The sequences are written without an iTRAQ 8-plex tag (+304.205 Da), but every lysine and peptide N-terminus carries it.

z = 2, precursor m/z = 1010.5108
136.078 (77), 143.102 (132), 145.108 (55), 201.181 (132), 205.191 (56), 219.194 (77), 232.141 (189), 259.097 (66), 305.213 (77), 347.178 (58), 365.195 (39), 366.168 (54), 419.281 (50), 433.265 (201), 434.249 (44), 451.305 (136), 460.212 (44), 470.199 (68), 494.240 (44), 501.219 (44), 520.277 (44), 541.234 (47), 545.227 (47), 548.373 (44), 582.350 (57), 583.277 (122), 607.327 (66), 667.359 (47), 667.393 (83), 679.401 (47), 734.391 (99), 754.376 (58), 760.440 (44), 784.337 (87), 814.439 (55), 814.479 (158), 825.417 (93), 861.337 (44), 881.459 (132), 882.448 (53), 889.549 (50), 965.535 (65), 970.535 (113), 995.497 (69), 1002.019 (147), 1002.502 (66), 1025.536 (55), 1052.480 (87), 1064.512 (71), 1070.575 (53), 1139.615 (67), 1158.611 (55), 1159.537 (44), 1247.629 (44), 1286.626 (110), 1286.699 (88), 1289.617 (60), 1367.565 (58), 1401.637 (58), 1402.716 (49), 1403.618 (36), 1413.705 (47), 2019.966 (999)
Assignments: 232.141 is y2, 494.240 is y4, 607.327 is y5, 754.376 is y6, 825.417 is y7, 1025.536 is y9, 1286.626 is y11, 433.265 is b1, 734.391 is b4, 881.459 is b5, 995.497 is b6, 1413.705 is b10, 1064.512 is b7-H2O, 1002.019 is p-NH3^2+
Proposed peptide: QSVDFNSIAFLFDGR
Confidence: very strong
Close rivals: none found
Calculated monoisotopic mass: 2019.0368 Da
Mass error: -14.7 ppm
Intensity explained: 25%
Backbone bonds with an ion: 9 of 14
Residues whose order the peaks leave open: S2-D4, S7-I8, F12-D13, G14-R15

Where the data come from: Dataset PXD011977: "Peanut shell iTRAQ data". The origin of the sample is Arachis hypogaea. Sample conditions: run type: fraction series; material: shell; extract: high-pH reversed-phase peptide fraction; itraq channels: mixed treatment conditions. Cleavage enzyme: trypsin. Mass spectrometer: TripleTOF 5600.